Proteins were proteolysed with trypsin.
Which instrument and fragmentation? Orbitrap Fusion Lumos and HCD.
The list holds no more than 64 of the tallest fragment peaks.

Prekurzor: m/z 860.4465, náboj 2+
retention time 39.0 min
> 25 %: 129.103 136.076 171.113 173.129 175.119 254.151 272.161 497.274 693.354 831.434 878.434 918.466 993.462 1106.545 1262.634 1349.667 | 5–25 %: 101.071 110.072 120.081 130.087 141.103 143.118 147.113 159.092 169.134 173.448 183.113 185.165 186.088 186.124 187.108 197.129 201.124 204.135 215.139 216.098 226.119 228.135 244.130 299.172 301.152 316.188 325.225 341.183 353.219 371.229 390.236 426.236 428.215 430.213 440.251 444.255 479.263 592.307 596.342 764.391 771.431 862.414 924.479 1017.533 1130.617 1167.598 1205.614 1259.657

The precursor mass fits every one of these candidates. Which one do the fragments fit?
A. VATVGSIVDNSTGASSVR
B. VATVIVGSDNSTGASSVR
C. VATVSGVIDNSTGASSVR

C. In terms of matched b and y ions, the counts are 9 for A, 8 for B and 11 for C.

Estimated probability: 0.99
Peak assignments: 175.12 -> y1; 764.39 -> y8; 878.43 -> y9; 993.46 -> y10; 1106.55 -> y11; 1205.61 -> y12; 1262.63 -> y13; 1349.67 -> y14; 171.11 -> b2; 272.16 -> b3; 371.23 -> b4; 254.15 -> b3-H2O; 353.22 -> b4-H2O; 440.25 -> b5-H2O; 497.27 -> b6-H2O; 596.34 -> b7-H2O; 143.12 -> a2; 173.13 -> internal TV-CO; 183.11 -> internal TV-H2O; 187.11 -> internal VS; 201.12 -> internal TV; 216.10 -> internal GAS; 226.12 -> internal VSG-H2O; 244.13 -> internal VSG